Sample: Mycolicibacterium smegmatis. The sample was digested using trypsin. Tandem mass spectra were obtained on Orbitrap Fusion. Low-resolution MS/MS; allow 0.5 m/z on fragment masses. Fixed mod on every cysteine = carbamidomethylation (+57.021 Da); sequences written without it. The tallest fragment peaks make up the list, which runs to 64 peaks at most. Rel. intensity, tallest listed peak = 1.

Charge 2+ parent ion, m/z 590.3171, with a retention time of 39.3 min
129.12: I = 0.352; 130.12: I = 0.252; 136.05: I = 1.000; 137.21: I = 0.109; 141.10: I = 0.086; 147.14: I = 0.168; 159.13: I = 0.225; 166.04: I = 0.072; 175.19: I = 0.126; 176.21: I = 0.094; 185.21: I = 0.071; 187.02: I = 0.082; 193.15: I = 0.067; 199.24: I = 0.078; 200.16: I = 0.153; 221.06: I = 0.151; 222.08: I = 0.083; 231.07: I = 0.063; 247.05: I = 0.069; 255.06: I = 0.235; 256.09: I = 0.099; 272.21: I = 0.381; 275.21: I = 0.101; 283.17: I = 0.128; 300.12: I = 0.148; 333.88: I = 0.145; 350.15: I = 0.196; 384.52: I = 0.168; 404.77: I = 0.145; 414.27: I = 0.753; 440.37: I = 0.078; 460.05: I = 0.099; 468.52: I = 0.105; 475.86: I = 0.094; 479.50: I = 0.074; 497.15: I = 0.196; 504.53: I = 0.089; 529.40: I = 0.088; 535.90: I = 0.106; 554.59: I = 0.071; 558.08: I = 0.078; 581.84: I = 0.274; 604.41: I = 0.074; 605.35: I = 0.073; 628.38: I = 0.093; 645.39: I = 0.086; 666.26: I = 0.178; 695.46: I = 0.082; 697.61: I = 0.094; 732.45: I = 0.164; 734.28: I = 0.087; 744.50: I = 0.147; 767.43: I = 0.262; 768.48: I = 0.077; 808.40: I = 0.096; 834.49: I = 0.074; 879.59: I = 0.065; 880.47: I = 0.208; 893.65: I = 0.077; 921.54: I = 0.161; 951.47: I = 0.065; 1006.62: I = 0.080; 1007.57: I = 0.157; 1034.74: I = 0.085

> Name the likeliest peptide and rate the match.
WLLTHDPAAR - 0.99

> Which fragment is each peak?
175.19 = y_1, 414.27 = y_4, 529.40 = y_5, 666.26 = y_6, 333.88 = y_6^2+, 767.43 = y_7, 880.47 = y_8, 300.12 = b_2, 272.21 = a_2, 768.48 = y_7 isotope

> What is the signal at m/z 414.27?
At m/z 414.27: y_4, corresponding to the last 4 residues (PAAR), charge 1+.